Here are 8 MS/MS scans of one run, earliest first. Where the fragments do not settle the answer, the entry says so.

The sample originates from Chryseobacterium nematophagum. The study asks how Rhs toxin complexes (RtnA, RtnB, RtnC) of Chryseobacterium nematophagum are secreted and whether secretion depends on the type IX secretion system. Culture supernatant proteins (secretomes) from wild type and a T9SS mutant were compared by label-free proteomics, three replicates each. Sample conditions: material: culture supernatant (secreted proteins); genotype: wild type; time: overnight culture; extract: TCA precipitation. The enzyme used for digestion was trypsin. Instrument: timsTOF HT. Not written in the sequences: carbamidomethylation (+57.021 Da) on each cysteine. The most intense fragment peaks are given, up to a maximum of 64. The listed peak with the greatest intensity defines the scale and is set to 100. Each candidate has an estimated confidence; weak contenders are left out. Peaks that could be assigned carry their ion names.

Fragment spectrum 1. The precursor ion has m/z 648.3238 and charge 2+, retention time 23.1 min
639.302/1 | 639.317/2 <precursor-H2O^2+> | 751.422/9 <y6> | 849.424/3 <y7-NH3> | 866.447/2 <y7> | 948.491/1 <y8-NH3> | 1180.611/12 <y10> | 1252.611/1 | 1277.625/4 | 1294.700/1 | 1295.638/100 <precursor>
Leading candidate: DNTVDSGIYRR - 90%
Explained intensity: 94%
Order taken from the database: N2-V4, S6-R11

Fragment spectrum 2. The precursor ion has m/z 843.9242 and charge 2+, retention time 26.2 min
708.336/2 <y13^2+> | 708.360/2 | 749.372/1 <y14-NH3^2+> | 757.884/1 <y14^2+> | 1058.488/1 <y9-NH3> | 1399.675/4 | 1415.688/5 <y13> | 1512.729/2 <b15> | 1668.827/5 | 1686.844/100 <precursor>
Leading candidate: ATVPATASDAERQVDR - 60%

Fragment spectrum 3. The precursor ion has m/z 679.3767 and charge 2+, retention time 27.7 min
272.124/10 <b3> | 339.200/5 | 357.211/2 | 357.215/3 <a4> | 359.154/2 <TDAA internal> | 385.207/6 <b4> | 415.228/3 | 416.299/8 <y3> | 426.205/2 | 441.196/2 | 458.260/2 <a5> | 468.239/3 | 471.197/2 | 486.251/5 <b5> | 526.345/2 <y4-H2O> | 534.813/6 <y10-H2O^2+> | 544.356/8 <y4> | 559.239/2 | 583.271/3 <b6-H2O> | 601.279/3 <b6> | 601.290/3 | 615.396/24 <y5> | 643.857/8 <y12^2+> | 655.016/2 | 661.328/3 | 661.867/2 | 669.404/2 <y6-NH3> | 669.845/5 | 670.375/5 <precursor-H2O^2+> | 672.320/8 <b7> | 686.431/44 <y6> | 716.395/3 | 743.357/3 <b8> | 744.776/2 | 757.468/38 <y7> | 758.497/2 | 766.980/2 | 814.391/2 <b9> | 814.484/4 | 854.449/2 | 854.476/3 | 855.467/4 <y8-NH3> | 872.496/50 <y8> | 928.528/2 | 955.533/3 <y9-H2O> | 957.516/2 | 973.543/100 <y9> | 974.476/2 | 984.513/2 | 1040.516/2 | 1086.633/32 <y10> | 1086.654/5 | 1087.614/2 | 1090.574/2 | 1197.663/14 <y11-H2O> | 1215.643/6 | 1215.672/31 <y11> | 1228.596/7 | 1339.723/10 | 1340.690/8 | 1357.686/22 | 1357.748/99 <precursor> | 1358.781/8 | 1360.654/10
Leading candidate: AAEITDAAAQIKR - 99%
Explained intensity: 79%
Order taken from the database: I11-R13

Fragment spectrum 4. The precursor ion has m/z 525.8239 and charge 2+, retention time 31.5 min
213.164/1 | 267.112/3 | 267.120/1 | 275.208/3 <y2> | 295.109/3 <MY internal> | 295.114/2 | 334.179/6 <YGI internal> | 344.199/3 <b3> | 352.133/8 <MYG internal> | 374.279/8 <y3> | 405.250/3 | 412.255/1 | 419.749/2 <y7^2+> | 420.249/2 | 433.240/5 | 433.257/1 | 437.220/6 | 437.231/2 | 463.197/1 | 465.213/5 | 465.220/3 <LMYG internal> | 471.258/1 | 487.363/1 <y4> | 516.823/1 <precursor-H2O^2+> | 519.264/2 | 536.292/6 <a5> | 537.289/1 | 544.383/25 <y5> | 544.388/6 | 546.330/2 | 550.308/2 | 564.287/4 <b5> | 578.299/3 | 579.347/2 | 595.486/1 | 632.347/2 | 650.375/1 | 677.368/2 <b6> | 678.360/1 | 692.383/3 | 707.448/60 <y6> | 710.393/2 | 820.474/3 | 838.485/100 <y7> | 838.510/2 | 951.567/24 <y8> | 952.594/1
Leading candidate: VLMYGIVKK - 99%
Explained intensity: 79%
Order taken from the database: none

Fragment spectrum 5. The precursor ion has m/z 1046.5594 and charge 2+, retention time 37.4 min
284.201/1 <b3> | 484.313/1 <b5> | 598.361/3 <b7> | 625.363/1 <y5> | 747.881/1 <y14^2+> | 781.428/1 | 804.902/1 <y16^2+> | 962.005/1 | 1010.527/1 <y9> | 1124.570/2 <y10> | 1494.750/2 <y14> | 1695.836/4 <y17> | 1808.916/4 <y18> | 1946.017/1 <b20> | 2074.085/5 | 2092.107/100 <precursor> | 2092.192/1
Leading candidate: GIILSGGPSSVNAENAHLVEK - 90%
Explained intensity: 93%
Order taken from the database: G1-I3, P8-V11, A13-A16, H17-E20

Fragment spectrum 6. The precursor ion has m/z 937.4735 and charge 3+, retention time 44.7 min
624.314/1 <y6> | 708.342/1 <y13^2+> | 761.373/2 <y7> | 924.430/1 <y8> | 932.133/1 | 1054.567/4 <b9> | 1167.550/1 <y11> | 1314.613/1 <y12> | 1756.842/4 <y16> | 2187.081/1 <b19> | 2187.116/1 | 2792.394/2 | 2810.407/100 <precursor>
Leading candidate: LRELINSNNPPFTFGSVYHGGTYAR - 90%
Explained intensity: 96%
Order taken from the database: L1-N9, P10-F12, G15-V17, G20-R25

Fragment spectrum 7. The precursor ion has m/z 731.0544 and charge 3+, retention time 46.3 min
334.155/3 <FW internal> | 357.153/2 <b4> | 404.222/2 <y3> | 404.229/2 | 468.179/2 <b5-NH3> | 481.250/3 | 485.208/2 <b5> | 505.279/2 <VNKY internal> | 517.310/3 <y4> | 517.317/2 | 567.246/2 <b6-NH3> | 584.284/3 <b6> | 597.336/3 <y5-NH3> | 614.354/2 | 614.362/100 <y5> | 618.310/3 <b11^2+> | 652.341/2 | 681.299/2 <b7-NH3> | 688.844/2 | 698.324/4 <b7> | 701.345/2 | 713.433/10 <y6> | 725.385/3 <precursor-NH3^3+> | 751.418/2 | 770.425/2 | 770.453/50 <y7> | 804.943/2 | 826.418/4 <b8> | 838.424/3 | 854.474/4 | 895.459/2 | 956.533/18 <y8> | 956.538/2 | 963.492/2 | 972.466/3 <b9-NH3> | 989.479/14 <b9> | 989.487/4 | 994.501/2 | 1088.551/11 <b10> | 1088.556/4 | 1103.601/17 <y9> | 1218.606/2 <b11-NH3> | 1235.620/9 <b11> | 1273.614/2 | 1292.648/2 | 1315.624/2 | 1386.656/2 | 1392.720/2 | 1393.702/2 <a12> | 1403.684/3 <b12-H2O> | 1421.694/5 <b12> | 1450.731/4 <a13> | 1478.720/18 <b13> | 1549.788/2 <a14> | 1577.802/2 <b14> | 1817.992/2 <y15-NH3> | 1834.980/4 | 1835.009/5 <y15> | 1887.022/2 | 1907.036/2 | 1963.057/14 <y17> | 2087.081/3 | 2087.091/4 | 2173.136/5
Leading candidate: NNGAQVNKYVFWGVPITQR - 99%
Explained intensity: 82%
Order taken from the database: G3-A4, T17-R19

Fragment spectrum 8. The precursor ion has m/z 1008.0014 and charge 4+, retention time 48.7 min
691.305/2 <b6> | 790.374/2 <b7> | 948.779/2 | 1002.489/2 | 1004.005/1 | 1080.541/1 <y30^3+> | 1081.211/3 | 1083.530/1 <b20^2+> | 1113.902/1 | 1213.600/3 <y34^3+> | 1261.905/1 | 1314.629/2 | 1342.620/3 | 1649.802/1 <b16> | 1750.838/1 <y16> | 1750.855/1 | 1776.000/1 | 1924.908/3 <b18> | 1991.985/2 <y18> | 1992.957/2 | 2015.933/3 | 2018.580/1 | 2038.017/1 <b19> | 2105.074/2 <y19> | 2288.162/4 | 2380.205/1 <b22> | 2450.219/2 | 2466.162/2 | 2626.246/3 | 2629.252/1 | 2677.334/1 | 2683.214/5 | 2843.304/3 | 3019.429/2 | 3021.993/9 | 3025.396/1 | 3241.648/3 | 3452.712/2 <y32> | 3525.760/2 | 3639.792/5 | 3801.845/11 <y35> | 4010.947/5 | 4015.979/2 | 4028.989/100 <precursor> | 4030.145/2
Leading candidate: INYDANVPTDHLAGPAFQIQITPPSTNKEGNAWTYGK - 90%
Explained intensity: 64%
Order taken from the database: I1-N2, D4-A5, P8-A16, F17-Q18, P23-K37